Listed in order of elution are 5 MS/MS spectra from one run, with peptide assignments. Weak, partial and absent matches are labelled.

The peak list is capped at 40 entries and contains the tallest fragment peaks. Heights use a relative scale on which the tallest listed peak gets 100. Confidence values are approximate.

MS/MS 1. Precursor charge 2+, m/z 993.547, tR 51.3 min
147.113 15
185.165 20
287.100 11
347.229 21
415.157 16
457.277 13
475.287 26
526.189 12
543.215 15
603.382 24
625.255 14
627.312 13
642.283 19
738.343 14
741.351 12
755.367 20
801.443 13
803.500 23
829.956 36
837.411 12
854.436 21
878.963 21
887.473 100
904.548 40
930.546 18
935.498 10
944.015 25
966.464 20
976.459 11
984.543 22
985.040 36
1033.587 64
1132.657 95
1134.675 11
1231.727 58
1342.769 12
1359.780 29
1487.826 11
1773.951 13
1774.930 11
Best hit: VLN[Deamidated]GNQQVVETSLKQTVK (prob. 99%)
Monoisotopic mass: 1985.0793 Da
Backbone bonds with an ion: 14 of 17
Order not shown by the fragments: N5-Q6, S12-L13, T16-V17
Assigned peaks: 147.113 -> y1; 185.165 -> a2; 287.100 -> int N[Deamidated]GN; 347.229 -> y3; 415.157 -> int N[Deamidated]GNQ; 457.277 -> y4-H2O; 475.287 -> y4; 603.382 -> y5; 627.312 -> b6; 738.343 -> b7-NH3; 755.367 -> b7; 801.443 -> y14^2; 803.500 -> y7; 829.956 -> y15^2; 837.411 -> b8-NH3; 854.436 -> b8; 878.963 -> y16-NH3^2; 887.473 -> y16^2; 904.548 -> y8; 935.498 -> b9-H2O; 944.015 -> y17^2; 984.543 -> precursor-H2O^2; 985.040 -> precursor-NH3^2; 1033.587 -> y9; 1132.657 -> y10; 1231.727 -> y11; 1342.769 -> y12-NH3; 1359.780 -> y12; 1773.951 -> y16

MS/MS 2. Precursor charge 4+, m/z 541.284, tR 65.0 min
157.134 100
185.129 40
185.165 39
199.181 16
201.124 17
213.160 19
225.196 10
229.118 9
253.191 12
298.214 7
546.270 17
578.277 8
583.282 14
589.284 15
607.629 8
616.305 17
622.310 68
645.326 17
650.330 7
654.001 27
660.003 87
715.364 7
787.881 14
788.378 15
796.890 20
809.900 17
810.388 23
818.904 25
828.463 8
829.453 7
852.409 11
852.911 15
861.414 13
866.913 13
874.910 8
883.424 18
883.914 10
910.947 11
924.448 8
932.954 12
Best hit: ALIVEPSRELAEQTLNNVK with a calcium ion in place of two protons (+37.947 Da) (unlocalised) (prob. 40%)
Assigned peaks: 157.134 -> a2; 185.129 -> b2; 185.165 -> int IV-CO; 201.124 -> int VE-CO; 213.160 -> int IV; 229.118 -> int VE; 298.214 -> b3; 546.270 -> y14^3; 589.284 -> y15^3; 622.310 -> y16^3; 660.003 -> y17^3; 809.900 -> y14-H2O^2; 810.388 -> y14-NH3^2; 818.904 -> y14^2; 874.910 -> y15-NH3^2; 883.424 -> y15^2; 924.448 -> y16-NH3^2; 932.954 -> y16^2

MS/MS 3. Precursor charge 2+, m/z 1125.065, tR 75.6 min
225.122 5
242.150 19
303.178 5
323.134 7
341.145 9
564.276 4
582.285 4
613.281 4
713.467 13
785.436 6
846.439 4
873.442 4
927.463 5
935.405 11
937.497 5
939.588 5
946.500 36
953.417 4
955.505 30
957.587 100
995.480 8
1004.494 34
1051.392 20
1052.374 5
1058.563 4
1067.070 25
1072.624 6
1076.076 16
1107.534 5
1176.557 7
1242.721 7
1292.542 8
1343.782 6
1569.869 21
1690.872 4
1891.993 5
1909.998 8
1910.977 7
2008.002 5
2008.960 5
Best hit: LQPSSS[Phospho]PETGLDPFPSRILK (prob. 70%) or LQPS[Phospho]SSPETGLDPFPSRILK (prob. 10%) or LQPSS[Phospho]SPETGLDPFPSRILK (prob. 10%)
The doubt is over which residue is modified.
Assigned peaks (first sequence): 225.122 -> b2-NH3; 242.150 -> b2; 582.285 -> b6-H3PO4; 613.281 -> int PETGLD; 713.467 -> y6; 785.436 -> y14^2; 939.588 -> y8-H2O; 955.505 -> y18-H3PO4^2; 957.587 -> y8; 995.480 -> b18^2; 1004.494 -> y18^2; 1072.624 -> y9; 1076.076 -> precursor-H3PO4^2; 1242.721 -> y11; 1292.542 -> b12; 1343.782 -> y12; 1569.869 -> y14; 1909.998 -> y18-H3PO4; 2008.002 -> y18

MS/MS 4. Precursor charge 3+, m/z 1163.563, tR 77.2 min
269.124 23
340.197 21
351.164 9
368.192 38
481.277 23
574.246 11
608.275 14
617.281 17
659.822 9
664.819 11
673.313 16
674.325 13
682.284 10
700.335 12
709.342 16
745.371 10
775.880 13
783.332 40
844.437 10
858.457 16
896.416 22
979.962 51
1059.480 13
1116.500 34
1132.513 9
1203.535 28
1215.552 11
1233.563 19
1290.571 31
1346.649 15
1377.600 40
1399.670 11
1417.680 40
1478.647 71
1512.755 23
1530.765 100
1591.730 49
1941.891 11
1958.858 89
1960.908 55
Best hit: SGETQAVDKTDTIAIPNGVITSSSGYITN[Ammonia-loss]GYMSK (prob. 70%)
Assigned peaks: 269.124 -> int PNG; 368.192 -> int PNGV; 481.277 -> int PNGVI; 574.246 -> b6; 608.275 -> b12-H2O^2; 617.281 -> b12^2; 664.819 -> b13-H2O^2; 673.313 -> b7; 682.284 -> y6; 700.335 -> b14-H2O^2; 709.342 -> b14^2; 783.332 -> y7; 896.416 -> y8; 979.962 -> y19^2; 1059.480 -> y9; 1116.500 -> y10; 1132.513 -> b11; 1203.535 -> y11; 1215.552 -> b12-H2O; 1233.563 -> b12; 1290.571 -> y12; 1346.649 -> b13; 1377.600 -> y13; 1399.670 -> b14-H2O; 1417.680 -> b14; 1478.647 -> y14; 1512.755 -> b15-H2O; 1530.765 -> b15; 1591.730 -> y15; 1941.891 -> y19-NH3

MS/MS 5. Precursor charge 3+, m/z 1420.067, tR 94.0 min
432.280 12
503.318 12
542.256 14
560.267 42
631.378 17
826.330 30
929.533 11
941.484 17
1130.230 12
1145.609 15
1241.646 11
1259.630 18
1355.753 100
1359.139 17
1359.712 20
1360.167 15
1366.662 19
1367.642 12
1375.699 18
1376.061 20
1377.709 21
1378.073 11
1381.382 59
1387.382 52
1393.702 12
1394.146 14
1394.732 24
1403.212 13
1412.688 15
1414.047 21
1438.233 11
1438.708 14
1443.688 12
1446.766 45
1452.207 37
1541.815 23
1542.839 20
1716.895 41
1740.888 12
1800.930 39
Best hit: KSTSSS[Phospho]PAPTQTLPNSITQRLLEQAWPLSEAQVQASVVK (prob. 45%) or KSTS[Phospho]SSPAPTQTLPNSITQRLLEQAWPLSEAQVQASVVK (prob. 15%) or KS[Phospho]TSSSPAPTQTLPNSITQRLLEQAWPLSEAQVQASVVK (prob. 15%) or KSTSS[Phospho]SPAPTQTLPNSITQRLLEQAWPLSEAQVQASVVK (prob. 10%)
The doubt is over which residue is modified.
Assigned peaks (first sequence): 432.280 -> y4; 503.318 -> y5; 560.267 -> b6-H3PO4; 631.378 -> y6; 826.330 -> b8; 929.533 -> y9; 1145.609 -> y11; 1241.646 -> y12-NH3; 1259.630 -> b23^2; 1355.753 -> y13; 1387.382 -> precursor-H3PO4^3; 1403.212 -> b26-H3PO4^2; 1414.047 -> precursor-H2O^3; 1438.233 -> y26-NH3^2; 1443.688 -> b26-NH3^2; 1446.766 -> y26^2; 1452.207 -> b26^2; 1541.815 -> y14; 1716.895 -> y31^2; 1740.888 -> y16; 1800.930 -> y33^2

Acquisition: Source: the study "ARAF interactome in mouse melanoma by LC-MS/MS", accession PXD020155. The sample comes from Mus musculus. The sample: strain: NRAS-mutated mouse melanoma cells; material: cultured melanoma cells; medium: HAM F-12 with 10% fetal bovine serum; extract: anti-ARAF immunoprecipitation, on-bead tryptic digest. Cleaved with trypsin. The instrument in this experiment was Q Exactive HF-X; ions were fragmented by HCD.